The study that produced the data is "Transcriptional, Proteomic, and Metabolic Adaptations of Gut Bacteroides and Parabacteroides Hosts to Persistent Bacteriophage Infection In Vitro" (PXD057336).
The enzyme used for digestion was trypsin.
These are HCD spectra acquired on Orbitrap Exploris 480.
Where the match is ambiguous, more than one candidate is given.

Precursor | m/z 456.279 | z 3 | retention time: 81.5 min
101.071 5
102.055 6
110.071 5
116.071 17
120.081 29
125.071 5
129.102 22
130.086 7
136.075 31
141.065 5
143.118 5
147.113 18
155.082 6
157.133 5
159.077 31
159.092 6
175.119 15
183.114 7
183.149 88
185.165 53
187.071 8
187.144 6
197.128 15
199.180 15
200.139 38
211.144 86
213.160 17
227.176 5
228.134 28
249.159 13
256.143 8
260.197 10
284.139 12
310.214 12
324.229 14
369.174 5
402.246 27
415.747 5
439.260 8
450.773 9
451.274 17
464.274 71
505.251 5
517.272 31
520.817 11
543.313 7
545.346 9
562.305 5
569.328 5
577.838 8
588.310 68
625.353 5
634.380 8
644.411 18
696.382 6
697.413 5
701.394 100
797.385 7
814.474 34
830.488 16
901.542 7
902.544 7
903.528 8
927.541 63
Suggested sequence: VLNLPWVEKIR
Confidence: very strong
Lower-ranked matches: none
Elemental formula: C65H107N17O15 | Calculated mass: 1365.8133 Da | Matched intensity: 28% | Cleavages seen: 8 of 10 | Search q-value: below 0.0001 | Measured neutral mass: 1365.815 Da
Peak labels: y1+ = 175.12, y4+ = 545.35, y5+ = 644.41, y6+ = 830.49, y6++ = 415.75, y7+ = 927.54, y7++ = 464.27, y8++ = 520.82, y9++ = 577.84, y10++ = 634.38, b2+ = 213.16, y3-NH3++ = 200.14, y9-NH3++ = 569.33, a2+ = 185.17, E immonium = 102.06, W immonium = 159.09